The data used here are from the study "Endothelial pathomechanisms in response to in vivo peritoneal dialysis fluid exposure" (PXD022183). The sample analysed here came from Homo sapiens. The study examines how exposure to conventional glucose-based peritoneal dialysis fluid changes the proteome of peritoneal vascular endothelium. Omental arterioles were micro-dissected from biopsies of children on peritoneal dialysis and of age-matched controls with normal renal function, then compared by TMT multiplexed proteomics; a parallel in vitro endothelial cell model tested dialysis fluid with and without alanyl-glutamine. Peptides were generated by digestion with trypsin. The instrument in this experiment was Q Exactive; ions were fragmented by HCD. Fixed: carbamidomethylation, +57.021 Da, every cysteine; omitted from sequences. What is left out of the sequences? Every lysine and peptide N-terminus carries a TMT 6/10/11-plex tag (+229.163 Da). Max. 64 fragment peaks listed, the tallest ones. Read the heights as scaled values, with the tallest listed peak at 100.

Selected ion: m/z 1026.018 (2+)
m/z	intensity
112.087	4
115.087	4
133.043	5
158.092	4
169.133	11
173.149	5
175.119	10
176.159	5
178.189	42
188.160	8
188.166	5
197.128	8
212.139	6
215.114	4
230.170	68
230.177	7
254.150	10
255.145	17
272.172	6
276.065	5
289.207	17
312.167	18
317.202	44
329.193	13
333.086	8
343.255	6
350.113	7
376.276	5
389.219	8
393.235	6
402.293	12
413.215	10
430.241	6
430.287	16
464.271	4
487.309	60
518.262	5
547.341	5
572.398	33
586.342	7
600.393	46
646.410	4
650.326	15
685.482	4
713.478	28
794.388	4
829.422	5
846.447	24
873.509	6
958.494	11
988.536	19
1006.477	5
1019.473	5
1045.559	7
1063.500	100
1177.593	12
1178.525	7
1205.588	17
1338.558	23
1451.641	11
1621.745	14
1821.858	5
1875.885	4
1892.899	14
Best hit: SLGLICDGCPVGYTGPR
Match probability: 99%
Mods: only the fixed ones
Chemical formula: C85[13C]4H144N23[15N]O27S2
Calculated monoisotopic mass: 2050.0179 Da
Explained intensity: 80%
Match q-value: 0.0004
Order not fixed by the main ion series: P10-V11, G12-Y13
Explained peaks: y1 = 175.119 | y2 = 272.172 | y3 = 329.193 | y4 = 430.241 | y6 = 650.326 | y8 = 846.447 | y9 = 1006.477 | y10 = 1063.500 | y11 = 1178.525 | y12 = 1338.558 | y13 = 1451.641 | y15 = 1621.745 | b1 = 317.202 | b2 = 430.287 | b3 = 487.309 | b4 = 600.393 | b5 = 713.478 | b6 = 873.509 | b7 = 988.536 | b8 = 1045.559 | b9 = 1205.588 | y1-NH3 = 158.092 | y2-NH3 = 255.145 | y3-NH3 = 312.167 | y4-NH3 = 413.215 | y8-NH3 = 829.422 | a1 = 289.207 | a2 = 402.293 | a4 = 572.398 | a5 = 685.482 | a9 = 1177.593 | PV-CO internal = 169.133 | PV internal = 197.128 | PVG internal = 254.150 | CD internal = 276.065 | CDG internal = 333.086 | PVGYT internal = 518.262 | immonium R-NH3 = 112.087 | immonium C(cam) = 133.043 | whole tag = 230.170